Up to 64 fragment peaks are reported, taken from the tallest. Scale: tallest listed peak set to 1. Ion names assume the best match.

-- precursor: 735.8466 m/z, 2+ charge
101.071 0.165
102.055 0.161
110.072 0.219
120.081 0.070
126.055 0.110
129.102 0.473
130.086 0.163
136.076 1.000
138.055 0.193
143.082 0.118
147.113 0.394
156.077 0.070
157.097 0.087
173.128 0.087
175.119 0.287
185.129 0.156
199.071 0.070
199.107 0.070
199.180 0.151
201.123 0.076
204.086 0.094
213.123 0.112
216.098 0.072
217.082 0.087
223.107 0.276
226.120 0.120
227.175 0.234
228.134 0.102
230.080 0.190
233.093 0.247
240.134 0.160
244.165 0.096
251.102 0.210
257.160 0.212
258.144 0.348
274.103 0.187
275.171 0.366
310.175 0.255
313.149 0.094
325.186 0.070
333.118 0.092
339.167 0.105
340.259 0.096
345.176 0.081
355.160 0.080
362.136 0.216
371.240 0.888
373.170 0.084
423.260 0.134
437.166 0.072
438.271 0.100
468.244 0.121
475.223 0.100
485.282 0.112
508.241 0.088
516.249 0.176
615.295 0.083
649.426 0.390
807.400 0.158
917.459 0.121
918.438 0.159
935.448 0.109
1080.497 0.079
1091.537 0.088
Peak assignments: 147.113: y1, 275.171: y2, 807.400: y6, 935.448: y7, 1091.537: y9, 251.102: b2, 437.166: b4, 129.102: y1-H2O, 130.086: y1-NH3, 257.160: y2-H2O, 258.144: y2-NH3, 917.459: y7-H2O, 918.438: y7-NH3, 233.093: b2-H2O, 362.136: b3-H2O, 223.107: a2, 274.103: SEG internal, 373.170: SEGV internal, 101.071: imm(Q), 102.055: imm(E), 136.076: imm(Y)
Peptide call: YSEGVQSLNW(+31.99)QK
Match probability: 0.85
Not ruled out: n/a
Modified residues: dioxidation on W10
Formula: C64H95N17O23
Monoisotopic mass: 1469.6787 Da
Error: -0.0 ppm
Intensity explained: 46%
Cleavages seen: 7 of 11
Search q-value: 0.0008
Protein match: FACT complex subunit spt16 (dre4, Q8IRG6)
Neutral mass: 1469.679 Da
Residues whose order the peaks leave open: Y1-S2, S7-W10

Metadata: The biological material was derived from Drosophila melanogaster. The digesting enzyme was trypsin. Data were collected with HCD fragmentation on Q Exactive.